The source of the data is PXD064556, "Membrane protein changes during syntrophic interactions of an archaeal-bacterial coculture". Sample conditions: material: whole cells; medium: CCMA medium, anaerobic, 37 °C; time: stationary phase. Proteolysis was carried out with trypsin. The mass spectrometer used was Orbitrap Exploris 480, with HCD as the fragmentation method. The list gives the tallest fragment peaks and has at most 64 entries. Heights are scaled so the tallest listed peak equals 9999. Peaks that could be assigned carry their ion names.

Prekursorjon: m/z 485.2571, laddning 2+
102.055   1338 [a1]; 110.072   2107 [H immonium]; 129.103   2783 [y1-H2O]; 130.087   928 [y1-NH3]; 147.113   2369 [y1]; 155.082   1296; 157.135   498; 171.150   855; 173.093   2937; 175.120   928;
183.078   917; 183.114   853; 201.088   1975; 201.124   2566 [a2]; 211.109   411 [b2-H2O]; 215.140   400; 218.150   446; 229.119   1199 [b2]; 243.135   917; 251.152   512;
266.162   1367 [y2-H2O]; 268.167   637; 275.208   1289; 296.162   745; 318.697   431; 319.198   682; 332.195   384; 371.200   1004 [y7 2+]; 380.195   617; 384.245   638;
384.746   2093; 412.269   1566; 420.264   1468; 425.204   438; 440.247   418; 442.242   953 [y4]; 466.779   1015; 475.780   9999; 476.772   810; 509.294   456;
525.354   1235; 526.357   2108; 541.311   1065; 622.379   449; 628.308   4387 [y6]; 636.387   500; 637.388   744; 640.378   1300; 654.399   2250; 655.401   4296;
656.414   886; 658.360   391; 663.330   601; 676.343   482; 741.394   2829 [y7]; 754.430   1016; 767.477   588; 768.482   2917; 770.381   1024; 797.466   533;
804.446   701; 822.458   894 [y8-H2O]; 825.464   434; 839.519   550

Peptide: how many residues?
Residue count: 9.

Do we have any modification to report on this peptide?
None.

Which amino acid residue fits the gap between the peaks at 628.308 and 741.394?
Observed 113.086, residue mass 113.084, matched to leucine or isoleucine (L/I).

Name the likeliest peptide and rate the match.
1. EVIGETGHK, 99%
Likely co-fragmented peptide: EAIELHKK/2 at m/z 484.28, with 201.088 [b2]; 275.208 [y2]; 412.269 [y3]; 525.354 [y4]; 654.399 [y5]; 767.477 [y6]